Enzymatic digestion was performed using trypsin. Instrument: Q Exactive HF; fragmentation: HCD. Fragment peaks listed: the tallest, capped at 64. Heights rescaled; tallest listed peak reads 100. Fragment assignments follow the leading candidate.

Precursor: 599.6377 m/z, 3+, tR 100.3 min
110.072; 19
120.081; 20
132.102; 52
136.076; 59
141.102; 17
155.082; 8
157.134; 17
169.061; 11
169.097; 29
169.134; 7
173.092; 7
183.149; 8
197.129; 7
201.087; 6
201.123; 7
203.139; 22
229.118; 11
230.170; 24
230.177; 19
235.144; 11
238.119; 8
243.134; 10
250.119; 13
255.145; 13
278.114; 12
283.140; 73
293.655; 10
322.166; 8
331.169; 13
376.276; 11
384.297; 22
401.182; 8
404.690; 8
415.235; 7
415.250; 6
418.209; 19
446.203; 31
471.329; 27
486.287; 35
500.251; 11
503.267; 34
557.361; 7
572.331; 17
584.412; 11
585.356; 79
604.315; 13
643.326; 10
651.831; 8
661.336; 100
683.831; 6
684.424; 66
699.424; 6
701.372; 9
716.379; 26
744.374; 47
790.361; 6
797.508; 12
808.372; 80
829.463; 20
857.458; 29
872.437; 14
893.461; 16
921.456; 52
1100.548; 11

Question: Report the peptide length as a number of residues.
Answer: It has 15 residues.

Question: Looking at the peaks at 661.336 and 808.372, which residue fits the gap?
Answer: Observed difference: 147.036. Matching residue: methionine (M) with oxidation. Residue mass: 147.035.

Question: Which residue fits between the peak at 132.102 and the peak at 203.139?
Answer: Observed 71.037, residue mass 71.037, matched to alanine (A).

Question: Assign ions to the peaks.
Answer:
132.102 → y1 +I
203.139 → y2 +A
503.267 → b3 +(+229.16)-TGD
604.315 → b4 +T
661.336 → b5 +G
808.372 → b6 +M(+15.99)
921.456 → b7 +L
643.326 → b5-18
744.374 → b6-64
790.361 → b6-18
857.458 → b7-64
893.461 → a7
283.140 → int PAN
446.203 → int PANY
136.076 → immonium Y
230.170 → cleaved tag

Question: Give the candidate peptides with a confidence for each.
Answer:
1. (+229.16)-TGDTGM(+15.99)LPANYVEAI, 99%

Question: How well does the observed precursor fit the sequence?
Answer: theoretical_mz=599.6361; error=+2.6 ppm.